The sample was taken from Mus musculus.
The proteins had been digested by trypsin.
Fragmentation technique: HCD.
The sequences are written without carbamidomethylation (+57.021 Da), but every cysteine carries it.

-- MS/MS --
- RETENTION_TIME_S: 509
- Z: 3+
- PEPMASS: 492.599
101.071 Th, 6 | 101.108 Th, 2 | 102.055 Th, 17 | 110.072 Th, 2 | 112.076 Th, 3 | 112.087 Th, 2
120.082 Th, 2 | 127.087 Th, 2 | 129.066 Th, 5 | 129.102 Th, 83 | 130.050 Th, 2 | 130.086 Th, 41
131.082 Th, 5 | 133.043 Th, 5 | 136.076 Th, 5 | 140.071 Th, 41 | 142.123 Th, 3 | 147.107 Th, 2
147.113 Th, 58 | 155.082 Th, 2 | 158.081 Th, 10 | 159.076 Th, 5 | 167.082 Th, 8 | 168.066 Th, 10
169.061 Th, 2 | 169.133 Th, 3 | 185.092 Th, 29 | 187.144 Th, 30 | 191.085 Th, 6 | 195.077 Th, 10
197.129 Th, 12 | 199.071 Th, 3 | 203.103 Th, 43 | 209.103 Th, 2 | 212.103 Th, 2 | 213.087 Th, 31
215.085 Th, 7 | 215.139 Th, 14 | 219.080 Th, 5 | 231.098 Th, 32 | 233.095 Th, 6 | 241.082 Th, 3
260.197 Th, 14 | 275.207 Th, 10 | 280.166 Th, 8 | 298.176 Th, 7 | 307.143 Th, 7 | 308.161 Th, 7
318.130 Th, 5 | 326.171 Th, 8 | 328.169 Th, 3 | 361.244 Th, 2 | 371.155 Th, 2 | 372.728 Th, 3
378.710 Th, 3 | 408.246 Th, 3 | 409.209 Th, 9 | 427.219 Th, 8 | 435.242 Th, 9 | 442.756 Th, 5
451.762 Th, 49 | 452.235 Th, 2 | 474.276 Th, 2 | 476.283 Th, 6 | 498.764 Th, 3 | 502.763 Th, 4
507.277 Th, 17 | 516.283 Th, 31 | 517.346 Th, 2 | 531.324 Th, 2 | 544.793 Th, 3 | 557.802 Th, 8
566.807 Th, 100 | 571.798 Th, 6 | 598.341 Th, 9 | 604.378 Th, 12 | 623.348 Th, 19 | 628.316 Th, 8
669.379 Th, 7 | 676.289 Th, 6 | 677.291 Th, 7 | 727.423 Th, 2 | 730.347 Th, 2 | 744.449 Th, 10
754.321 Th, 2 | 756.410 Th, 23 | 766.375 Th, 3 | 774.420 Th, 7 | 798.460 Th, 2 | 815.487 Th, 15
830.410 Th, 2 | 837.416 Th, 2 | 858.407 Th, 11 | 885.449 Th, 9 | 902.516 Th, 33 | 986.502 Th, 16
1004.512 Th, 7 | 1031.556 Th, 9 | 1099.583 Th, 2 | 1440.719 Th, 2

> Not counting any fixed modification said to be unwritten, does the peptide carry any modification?
No.

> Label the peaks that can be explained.
y1 at 147.113, y2 at 275.207, y4 at 531.324, y6 at 744.449, y6 2+ at 372.728, y7 at 815.487, y7 2+ at 408.246, y8 at 902.516, y8 2+ at 451.762, y9 at 1031.556, y9 2+ at 516.283, y10 2+ at 566.807, y11 2+ at 623.348, b2 at 231.098, y1-H2O at 129.102, y1-NH3 at 130.086, y6-NH3 at 727.423, y7-NH3 at 798.460, y8-H2O 2+ at 442.756, y9-H2O 2+ at 507.277, y10-H2O 2+ at 557.802, b2-H2O at 213.087, b3-H2O at 326.171, b4-H2O at 427.219, a1 at 102.055, a2 at 203.103, int AG at 129.066, int SA-CO at 131.082, int SA at 159.076, int TI-CO at 187.144, int TI-H2O at 197.129, int TI at 215.139, int TES at 318.130, immonium Q at 101.071, immonium K at 101.108, immonium R-NH3 at 112.087

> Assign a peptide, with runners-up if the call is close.
#1 ETITESAGRQQKK (99%)

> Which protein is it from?
Calcium load-activated calcium channel (Tmco1, Q921L3), residues 55 to 67.